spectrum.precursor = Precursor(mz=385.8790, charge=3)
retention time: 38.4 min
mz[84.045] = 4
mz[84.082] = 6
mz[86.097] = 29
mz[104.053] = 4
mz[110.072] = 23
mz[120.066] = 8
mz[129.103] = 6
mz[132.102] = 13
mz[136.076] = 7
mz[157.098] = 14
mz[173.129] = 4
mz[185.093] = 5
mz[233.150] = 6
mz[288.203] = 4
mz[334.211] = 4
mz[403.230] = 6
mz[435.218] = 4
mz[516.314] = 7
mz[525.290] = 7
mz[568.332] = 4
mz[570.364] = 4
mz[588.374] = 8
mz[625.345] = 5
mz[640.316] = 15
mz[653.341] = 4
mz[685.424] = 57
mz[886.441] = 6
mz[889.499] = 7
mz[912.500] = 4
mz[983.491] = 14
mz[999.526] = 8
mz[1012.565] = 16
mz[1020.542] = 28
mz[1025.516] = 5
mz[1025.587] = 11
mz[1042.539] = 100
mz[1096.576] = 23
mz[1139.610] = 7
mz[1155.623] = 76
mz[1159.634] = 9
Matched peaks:
ion	m/z
precursor	1155.623
imm L/I	86.097
b5	640.316
y1	132.102
y8	999.526
y4	516.314
b4	525.290
y3	403.230
y2	288.203
Best hit: RPRDDLDRL
Probability correct: 99%
Mods: none; Theoretical neutral mass: 1154.6156 Da; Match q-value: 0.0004; Taxon: Homo sapiens; Precursor neutral mass: 1154.615 Da; Order not fixed by the main ion series: P2-D4

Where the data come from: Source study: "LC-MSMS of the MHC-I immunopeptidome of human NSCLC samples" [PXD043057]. The origin of the sample is Homo sapiens. Sample conditions: material: lung tumor tissue; clinical group: non-small cell lung carcinoma; extract: MHC class I immunoprecipitation (W6/32), eluted peptides. There was no protease digestion in this experiment. Measured on orbitrap.